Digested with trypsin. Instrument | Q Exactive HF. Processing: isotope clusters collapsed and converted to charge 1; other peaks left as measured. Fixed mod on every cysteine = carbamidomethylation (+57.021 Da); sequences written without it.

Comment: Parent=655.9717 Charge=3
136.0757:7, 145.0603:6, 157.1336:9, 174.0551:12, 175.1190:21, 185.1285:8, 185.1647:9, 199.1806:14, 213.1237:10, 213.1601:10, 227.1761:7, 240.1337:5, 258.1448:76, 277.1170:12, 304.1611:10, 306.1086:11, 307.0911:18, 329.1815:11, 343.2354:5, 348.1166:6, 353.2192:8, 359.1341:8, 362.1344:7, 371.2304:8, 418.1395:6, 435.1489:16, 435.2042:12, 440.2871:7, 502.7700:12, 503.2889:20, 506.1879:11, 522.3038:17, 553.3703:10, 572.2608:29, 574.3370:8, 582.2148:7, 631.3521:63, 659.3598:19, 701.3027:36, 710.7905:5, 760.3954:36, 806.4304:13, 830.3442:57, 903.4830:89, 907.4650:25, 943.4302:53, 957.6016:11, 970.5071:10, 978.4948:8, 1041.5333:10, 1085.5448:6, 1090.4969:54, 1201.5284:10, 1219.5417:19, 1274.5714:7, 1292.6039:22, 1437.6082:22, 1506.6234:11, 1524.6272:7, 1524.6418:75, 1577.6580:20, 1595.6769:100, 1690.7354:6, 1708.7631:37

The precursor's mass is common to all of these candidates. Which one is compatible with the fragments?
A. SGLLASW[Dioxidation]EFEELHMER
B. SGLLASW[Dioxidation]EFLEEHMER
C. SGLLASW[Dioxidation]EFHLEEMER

Candidate B. Matched b and y ions: 14 for A, 16 for B and 13 for C.

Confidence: high
Interpreted peaks: 175.1190 y1 | 304.1611 y2 | 435.2042 y3 | 572.2608 y4 | 701.3027 y5 | 830.3442 y6 | 943.4302 y7 | 1090.4969 y8 | 1219.5417 y9 | 1437.6082 y10 | 1524.6418 y11 | 1595.6769 y12 | 1708.7631 y13 | 145.0603 b2 | 258.1448 b3 | 371.2304 b4 | 1201.5284 y9-H2O | 710.7905 y10-NH3^2 | 1506.6234 y11-H2O | 1577.6580 y12-H2O | 240.1337 b3-H2O | 353.2192 b4-H2O | 343.2354 a4 | 157.1336 int. LA-CO | 185.1285 int. LA | 199.1806 int. LL-CO | 227.1761 int. LL | 277.1170 int. EF | 306.1086 int. SW[Dioxidation] | 348.1166 int. W[Dioxidation]E | 435.1489 int. SW[Dioxidation]E | 506.1879 int. ASW[Dioxidation]E | 582.2148 int. SW[Dioxidation]EF